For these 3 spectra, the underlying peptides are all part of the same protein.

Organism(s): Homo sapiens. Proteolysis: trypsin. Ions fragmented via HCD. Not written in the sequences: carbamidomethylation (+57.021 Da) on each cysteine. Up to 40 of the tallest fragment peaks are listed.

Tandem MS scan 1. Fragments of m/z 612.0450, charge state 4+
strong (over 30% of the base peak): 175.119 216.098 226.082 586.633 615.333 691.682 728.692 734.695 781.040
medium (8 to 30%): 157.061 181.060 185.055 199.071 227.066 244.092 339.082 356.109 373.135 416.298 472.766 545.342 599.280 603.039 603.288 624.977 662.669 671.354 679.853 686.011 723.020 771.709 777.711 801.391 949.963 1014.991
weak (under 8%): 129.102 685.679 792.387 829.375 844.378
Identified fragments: y1 = 175.119; y3 = 416.298; y4 = 545.342; y7^2+ = 472.766; y10^2+ = 615.333; y11^2+ = 679.853; y13^2+ = 801.391; y14^3+ = 586.633; y15^3+ = 624.977; y16^3+ = 662.669; y17^3+ = 691.682; y18^3+ = 734.695; y19^3+ = 777.711; b2 = 244.092; b3 = 373.135; b7 = 844.378; b14^2+ = 829.375; y13-18^2+ = 792.387; b2-18 = 226.082; b2-17 = 227.066; b3-17 = 356.109; a2 = 216.098
Plausible peptides: {"NEESLDRNEEGLDRNEEIKR": "99%"}

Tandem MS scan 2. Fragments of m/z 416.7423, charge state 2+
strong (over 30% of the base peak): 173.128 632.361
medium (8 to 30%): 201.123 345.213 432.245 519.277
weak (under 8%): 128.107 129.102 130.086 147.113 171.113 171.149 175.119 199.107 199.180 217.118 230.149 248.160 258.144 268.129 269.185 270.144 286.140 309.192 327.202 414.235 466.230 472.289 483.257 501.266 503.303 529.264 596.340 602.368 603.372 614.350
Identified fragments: y1 = 147.113; y2 = 248.160; y3 = 345.213; y4 = 432.245; y5 = 519.277; y6 = 632.361; b2 = 201.123; y1-18 = 129.102; y1-17 = 130.086; y2-18 = 230.149; y3-18 = 327.202; y4-18 = 414.235; y5-18 = 501.266; y6-18 = 614.350; a2 = 173.128; int. PT-28 = 171.113; int. PT = 199.107; int. SPT-18 = 268.129; int. SPT = 286.140
Plausible peptides: {"SLLSSPTK": "99%"}

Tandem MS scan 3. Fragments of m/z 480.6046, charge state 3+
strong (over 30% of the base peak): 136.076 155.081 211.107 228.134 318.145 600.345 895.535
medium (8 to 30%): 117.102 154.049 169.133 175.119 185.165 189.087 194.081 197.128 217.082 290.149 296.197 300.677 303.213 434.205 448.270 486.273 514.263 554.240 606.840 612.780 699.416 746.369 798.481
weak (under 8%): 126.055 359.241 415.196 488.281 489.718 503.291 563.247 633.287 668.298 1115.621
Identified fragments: y1 = 175.119; y2 = 303.213; y4 = 503.291; y5 = 600.345; y5^2+ = 300.677; y6 = 699.416; y7 = 798.481; y8 = 895.535; y8^2+ = 448.270; y10 = 1115.621; y11^2+ = 606.840; b2 = 228.134; b2-17 = 211.107; int. PG = 155.081; int. PV-28 = 169.133; int. PV = 197.128; int. PVV = 296.197; int. PGY = 318.145; int. PGYP = 415.196; int. PGYPV = 514.263; immonium Y = 136.076
Plausible peptides: {"VQPGYPVVPAEKR": "99%"}

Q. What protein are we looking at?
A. A-kinase anchor protein 1, mitochondrial (AKAP1, Q92667).

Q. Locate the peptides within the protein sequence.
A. VQPGYPVVPAEKR (178-190), NEESLDRNEEGLDRNEEIKR (327-346), SLLSSPTK (441-448).

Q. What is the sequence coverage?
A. 41/903 residues (5%).